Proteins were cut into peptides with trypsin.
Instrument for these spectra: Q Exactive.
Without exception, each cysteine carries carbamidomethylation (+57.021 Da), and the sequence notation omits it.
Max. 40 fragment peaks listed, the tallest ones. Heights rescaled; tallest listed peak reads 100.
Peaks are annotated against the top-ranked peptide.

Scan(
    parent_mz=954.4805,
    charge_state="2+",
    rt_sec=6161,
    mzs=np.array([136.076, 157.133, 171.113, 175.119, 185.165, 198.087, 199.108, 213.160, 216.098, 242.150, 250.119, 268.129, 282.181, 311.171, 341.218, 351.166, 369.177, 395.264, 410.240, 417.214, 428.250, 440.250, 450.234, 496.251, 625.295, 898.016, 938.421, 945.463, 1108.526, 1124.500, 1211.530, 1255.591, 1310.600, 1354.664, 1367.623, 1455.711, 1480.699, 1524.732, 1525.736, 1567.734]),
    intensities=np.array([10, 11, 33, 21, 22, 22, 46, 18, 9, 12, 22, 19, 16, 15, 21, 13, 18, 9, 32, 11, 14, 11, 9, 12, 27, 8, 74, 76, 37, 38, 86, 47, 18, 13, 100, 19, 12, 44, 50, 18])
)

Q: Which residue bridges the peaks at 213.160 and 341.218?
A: That is a gap of 128.058, so it matches glutamine (Q) (residue mass 128.059).

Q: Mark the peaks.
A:
136.08 Y immonium
171.11 internal IG
175.12 y1
185.17 a2
198.09 internal QS-H2O
199.11 internal PT
213.16 b2
216.10 internal QS
242.15 internal IQ
341.22 b3
410.24 b4-H2O
428.25 b4
496.25 y4
625.30 y5
938.42 y8
1124.50 y9
1211.53 y10
1310.60 y11
1367.62 y12
1480.70 y13
1567.73 y14

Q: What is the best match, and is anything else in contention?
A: VIQSIGVSWPTDEAYSR
Chance of being right: 0.99

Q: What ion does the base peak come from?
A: The peak at m/z 1367.623 is y12: the last 12 residues (GVSWPTDEAYSR), charge 1+.

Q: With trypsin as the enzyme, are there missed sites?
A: Missed sites: 0.